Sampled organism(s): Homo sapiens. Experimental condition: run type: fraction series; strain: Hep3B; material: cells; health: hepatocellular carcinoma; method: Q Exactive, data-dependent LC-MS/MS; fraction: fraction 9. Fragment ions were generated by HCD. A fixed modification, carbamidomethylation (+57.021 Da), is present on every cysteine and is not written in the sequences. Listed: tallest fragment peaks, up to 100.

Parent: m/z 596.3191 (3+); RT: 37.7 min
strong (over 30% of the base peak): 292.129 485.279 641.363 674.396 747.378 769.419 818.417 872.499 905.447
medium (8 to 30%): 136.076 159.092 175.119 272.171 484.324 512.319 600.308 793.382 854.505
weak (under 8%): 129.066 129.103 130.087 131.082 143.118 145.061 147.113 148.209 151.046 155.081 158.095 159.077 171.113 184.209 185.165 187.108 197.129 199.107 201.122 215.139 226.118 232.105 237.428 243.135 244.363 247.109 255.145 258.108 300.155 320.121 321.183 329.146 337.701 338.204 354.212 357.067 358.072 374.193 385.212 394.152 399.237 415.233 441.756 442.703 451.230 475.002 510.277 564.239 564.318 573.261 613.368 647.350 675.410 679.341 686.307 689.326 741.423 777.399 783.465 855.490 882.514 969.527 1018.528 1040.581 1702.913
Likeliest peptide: RELLEQISAFDNVPR (99%)
PTMs: none
Formula: C78H127N23O25
Theoretical neutral mass: 1785.9373 Da
Cleavages seen: 11 of 14
Taxon: Homo sapiens
Measured neutral mass: 1785.935 Da
Residues whose order the peaks leave open: R1-L3, N12-V13
Explained peaks:
ion	m/z
b6	769.419
y8	905.447
y6	747.378
b5	641.363
y7	818.417
y4	485.279
y5	600.308
b4	512.319
y1	175.119
a7	854.505
y2	272.171
a4	484.324
b3	399.237
internal IS	201.122
y3-NH3	354.212
b9	1040.581
y9	1018.528
b8	969.527
internal EL-CO	215.139
a6	741.423
y2-NH3	255.145
b7	882.514
a5	613.368
internal SA	159.077
internal EL	243.135
b6 2+	385.212
internal DNV	329.146
y6 2+	374.193
b5 2+	321.183
b7 2+	441.756
internal EQ	258.108
internal VP	197.129
internal SA-CO	131.082
y1-NH3	158.095